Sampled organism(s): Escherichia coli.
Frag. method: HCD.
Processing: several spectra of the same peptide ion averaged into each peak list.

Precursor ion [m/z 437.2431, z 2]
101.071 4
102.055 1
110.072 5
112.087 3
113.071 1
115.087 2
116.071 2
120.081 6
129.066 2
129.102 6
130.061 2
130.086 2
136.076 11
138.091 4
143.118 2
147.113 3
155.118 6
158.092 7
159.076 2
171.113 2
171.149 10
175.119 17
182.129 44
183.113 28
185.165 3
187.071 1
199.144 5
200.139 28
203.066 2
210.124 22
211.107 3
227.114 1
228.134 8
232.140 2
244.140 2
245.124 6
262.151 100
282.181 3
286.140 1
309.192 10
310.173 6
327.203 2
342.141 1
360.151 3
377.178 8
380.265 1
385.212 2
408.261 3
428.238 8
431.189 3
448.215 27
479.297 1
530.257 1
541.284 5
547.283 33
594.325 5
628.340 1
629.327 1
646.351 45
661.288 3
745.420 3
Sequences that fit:
* QVVVADSR (prob. 0.99)
Elemental formula: C36H64N12O13 | Calculated monoisotopic mass: 872.4716 Da | Matched intensity: 73% | Order not shown by the fragments: none
Labelled peaks: 175.119 y1; 262.151 y2; 377.178 y3; 448.215 y4; 547.283 y5; 646.351 y6; 745.420 y7; 228.134 b2; 327.203 b3; 158.092 y1-17; 244.140 y2-18; 245.124 y2-17; 360.151 y3-17; 431.189 y4-17; 530.257 y5-17; 628.340 y6-18; 629.327 y6-17; 210.124 b2-18; 211.107 b2-17; 309.192 b3-18; 310.173 b3-17; 408.261 b4-18; 479.297 b5-18; 594.325 b6-18; 101.071 a1; 200.139 a2; 428.238 precursor-18(2+); 143.118 VA-28 internal; 159.076 AD-28 internal; 171.113 VA internal; 171.149 VV-28 internal; 187.071 AD internal; 199.144 VV internal; 203.066 DS internal; 286.140 VAD internal; 385.212 VVAD internal; 112.087 immonium R-17